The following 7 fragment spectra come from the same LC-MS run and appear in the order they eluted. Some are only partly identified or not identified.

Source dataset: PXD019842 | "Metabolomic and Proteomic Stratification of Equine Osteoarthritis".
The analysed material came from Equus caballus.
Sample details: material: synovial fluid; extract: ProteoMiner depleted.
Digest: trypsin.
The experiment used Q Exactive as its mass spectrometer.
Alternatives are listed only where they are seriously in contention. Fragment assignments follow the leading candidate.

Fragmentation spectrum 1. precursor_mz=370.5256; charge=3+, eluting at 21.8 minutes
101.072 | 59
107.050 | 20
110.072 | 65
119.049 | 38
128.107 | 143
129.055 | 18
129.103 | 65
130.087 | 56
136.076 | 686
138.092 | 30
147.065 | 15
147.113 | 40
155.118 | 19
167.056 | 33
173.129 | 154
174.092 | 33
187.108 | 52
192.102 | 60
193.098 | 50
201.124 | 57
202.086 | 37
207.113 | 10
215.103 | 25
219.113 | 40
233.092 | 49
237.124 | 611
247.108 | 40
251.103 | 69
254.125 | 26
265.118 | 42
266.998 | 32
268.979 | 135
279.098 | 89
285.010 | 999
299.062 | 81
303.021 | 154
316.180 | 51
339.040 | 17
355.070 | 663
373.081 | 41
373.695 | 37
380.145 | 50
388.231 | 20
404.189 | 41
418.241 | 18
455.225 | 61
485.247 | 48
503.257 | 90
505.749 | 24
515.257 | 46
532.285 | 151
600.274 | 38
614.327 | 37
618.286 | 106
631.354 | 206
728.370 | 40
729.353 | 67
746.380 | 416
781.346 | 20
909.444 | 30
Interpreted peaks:
- 147.113: y1 +K
- 418.241: y3 +RD
- 532.285: y4 +N
- 631.354: y5 +V
- 316.180: y5 2+
- 746.380: y6 +D
- 373.695: y6 2+
- 909.444: y7 +Y
- 455.225: y7 2+
- 505.749: y8 2+ +T
- 201.124: b2 +VT
- 129.103: y1-H2O
- 130.087: y1-NH3
- 515.257: y4-NH3
- 614.327: y5-NH3
- 728.370: y6-H2O
- 729.353: y6-NH3
- 173.129: a2
- 380.145: int TYD
- 485.247: int DVNR
- 136.076: immonium Y
Sequence: VTYDVNRDK
Match confidence: confident
Neutral mass: 1108.555 Da

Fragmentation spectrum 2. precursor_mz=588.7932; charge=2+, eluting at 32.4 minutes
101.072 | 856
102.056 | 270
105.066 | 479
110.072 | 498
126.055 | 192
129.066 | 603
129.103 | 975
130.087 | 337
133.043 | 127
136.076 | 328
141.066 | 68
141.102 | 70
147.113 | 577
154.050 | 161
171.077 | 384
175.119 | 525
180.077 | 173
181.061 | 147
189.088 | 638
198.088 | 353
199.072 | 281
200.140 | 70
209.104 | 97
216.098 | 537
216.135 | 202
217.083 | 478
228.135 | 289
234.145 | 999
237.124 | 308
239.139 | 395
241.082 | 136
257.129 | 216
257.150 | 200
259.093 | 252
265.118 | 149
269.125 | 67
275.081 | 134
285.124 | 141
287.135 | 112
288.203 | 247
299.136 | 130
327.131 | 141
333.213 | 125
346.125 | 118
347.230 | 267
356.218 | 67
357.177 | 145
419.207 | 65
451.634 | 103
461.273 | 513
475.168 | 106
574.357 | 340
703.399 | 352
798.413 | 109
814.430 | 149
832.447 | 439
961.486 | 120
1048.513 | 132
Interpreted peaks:
- 147.113: y1 +K
- 234.145: y2 +S
- 347.230: y3 +L
- 461.273: y4 +N
- 574.357: y5 +I
- 703.399: y6 +E
- 832.447: y7 +E
- 961.486: y8 +E
- 1048.513: y9 +S
- 129.066: b2 +GA
- 216.098: b3 +S
- 129.103: y1-H2O
- 130.087: y1-NH3
- 216.135: y2-H2O
- 814.430: y7-H2O
- 198.088: b3-H2O
- 327.131: b4-H2O
- 101.072: a2
- 189.088: int SE-CO
- 199.072: int SE-H2O
- 200.140: int IN-CO
- 217.083: int SE
- 228.135: int IN
- 241.082: int EE-H2O
- 259.093: int EE
- 346.125: int SEE
- 357.177: int EIN
- 475.168: int SEEE
- 102.056: immonium E
Sequence: GASEEEINLSK
Match confidence: confident
Neutral mass: 1175.572 Da

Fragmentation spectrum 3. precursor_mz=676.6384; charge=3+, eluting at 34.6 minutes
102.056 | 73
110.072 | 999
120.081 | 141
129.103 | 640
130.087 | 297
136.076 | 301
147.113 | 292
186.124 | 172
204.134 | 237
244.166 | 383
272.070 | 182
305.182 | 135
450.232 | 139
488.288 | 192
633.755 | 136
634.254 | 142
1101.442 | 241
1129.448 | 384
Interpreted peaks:
- 147.113: y1 +K
- 204.134: y2 +G
- 305.182: y3 +T
- 450.232: y8 2+
- 272.070: b2 +C[Carbamidomethyl]Q[Ammonia-loss]
- 1129.448: b9
- 633.755: b10 2+ +H
- 129.103: y1-H2O
- 130.087: y1-NH3
- 186.124: y2-H2O
- 1101.442: a9
- 102.056: immonium E
- 110.072: immonium H
- 634.254: b10 2+ isotope
Sequence: C[Carbamidomethyl]Q[Ammonia-loss]EPC[Carbamidomethyl]RDTVHIQDTTGK
Match confidence: tentative
Neutral mass: 2026.893 Da

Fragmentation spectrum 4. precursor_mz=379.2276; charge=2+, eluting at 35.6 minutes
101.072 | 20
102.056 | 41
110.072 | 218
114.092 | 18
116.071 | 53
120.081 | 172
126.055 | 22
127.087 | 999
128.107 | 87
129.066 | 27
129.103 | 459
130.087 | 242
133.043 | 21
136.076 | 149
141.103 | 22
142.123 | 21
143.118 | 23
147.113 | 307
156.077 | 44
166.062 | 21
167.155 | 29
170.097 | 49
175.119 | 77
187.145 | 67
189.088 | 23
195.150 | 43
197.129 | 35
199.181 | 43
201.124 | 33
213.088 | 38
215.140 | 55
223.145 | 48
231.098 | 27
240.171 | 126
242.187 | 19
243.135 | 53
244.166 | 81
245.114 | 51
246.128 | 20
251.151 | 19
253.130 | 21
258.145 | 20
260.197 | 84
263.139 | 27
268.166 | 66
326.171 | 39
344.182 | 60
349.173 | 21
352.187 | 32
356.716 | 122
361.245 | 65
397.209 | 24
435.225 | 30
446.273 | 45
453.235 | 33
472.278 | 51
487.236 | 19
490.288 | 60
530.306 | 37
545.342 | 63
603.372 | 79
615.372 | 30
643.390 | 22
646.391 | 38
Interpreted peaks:
- 147.113: y1 +K
- 260.197: y2 +L
- 361.245: y3 +T
- 326.171: b3 +DIP
- 397.209: b4 +A
- 129.103: y1-H2O
- 130.087: y1-NH3
- 242.187: y2-H2O
- 201.124: a2
Sequence: DIPATLK
Match confidence: tentative
Neutral mass: 756.441 Da

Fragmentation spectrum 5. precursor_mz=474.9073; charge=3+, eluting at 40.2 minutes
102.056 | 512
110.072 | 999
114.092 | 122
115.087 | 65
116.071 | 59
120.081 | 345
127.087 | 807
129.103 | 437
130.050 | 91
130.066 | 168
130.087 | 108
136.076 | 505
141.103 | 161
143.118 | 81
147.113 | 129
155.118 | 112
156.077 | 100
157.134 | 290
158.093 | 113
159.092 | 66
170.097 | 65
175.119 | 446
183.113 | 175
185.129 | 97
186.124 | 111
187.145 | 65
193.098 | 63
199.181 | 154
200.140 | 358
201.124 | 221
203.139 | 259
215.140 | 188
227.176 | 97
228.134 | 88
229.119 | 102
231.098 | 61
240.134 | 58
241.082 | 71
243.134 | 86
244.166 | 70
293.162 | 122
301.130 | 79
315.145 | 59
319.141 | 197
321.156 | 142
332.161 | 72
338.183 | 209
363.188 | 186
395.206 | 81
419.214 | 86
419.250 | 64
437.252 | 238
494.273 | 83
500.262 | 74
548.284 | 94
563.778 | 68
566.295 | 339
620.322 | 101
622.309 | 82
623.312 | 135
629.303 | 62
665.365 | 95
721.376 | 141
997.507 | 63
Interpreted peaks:
- 175.119: y1 +R
- 338.183: y2 +Y
- 437.252: y3 +V
- 566.295: y4 +E
- 665.365: y5 +V
- 186.124: b1 +[Carbamidomethyl]-K
- 500.262: b3 +WQ
- 629.303: b4 +E
- 158.093: y1-NH3
- 321.156: y2-NH3
- 548.284: y4-H2O
- 102.056: immonium E
- 136.076: immonium Y
- 159.092: immonium W
Sequence: [Carbamidomethyl]-KWQEEVEVYR
Match confidence: leaning
Neutral mass: 1421.700 Da

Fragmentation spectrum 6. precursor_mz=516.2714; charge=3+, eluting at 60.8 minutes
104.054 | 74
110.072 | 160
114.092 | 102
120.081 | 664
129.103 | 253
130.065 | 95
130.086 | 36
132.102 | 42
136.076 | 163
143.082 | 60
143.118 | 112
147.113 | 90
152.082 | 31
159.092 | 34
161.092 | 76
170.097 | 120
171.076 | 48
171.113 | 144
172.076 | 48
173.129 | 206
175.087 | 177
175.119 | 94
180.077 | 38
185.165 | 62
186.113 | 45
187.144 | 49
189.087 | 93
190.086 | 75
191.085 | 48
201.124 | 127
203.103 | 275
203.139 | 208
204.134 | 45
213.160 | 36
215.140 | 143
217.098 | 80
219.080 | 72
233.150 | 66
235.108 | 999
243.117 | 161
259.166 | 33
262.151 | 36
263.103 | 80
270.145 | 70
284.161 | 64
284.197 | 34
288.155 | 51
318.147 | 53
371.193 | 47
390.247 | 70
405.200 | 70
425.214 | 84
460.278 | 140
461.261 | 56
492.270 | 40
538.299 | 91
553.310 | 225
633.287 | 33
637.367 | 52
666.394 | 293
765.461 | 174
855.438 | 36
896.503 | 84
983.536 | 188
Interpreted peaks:
- 147.113: y1 +K
- 390.247: y3 +SR
- 553.310: y4 +Y
- 666.394: y5 +L
- 765.461: y6 +V
- 896.503: y7 +M
- 983.536: y8 +S
- 492.270: y8 2+
- 263.103: b2 +DF
- 129.103: y1-H2O
- 130.086: y1-NH3
- 633.287: b6-H2O
- 235.108: a2
- 161.092: int TS-CO
- 171.076: int TS-H2O
- 173.129: int SL-CO
- 185.165: int VL-CO
- 189.087: int TS
- 191.085: int SM-CO
- 201.124: int SL
- 213.160: int VL
- 219.080: int SM
- 270.145: int SLS-H2O
- 288.155: int SLS
- 318.147: int SMV
- 104.054: immonium M
- 120.081: immonium F
- 136.076: immonium Y
Sequence: DFTSLSMVLYSRK
Match confidence: confident
Neutral mass: 1545.792 Da

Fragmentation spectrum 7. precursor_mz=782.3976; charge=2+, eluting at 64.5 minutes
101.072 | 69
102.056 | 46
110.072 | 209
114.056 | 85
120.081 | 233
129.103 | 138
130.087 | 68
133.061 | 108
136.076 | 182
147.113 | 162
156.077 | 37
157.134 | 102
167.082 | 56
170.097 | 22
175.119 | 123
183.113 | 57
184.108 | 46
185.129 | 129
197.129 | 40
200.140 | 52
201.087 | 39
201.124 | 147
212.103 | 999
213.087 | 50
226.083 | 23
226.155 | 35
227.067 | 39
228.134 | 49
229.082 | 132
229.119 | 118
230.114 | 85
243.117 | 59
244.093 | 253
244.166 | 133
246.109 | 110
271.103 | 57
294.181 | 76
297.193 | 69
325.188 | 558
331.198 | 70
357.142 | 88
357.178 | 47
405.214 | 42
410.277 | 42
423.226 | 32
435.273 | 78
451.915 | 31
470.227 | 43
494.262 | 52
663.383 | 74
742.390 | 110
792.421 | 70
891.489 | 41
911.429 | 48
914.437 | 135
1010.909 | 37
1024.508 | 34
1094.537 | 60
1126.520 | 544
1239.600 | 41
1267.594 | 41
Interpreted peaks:
- 175.119: y1 +R
- 742.390: y6
- 914.437: y8 +GD
- 1126.520: y10 +PD
- 1239.600: y11 +I
- 212.103: b2 +PN
- 325.188: b3 +I
- 184.108: a2
- 297.193: a3
- 200.140: int NI-CO
- 213.087: int PD
- 228.134: int NI
- 120.081: immonium F
Sequence: PNIIPDGDFSSFVR
Match confidence: fairly confident
Neutral mass: 1562.781 Da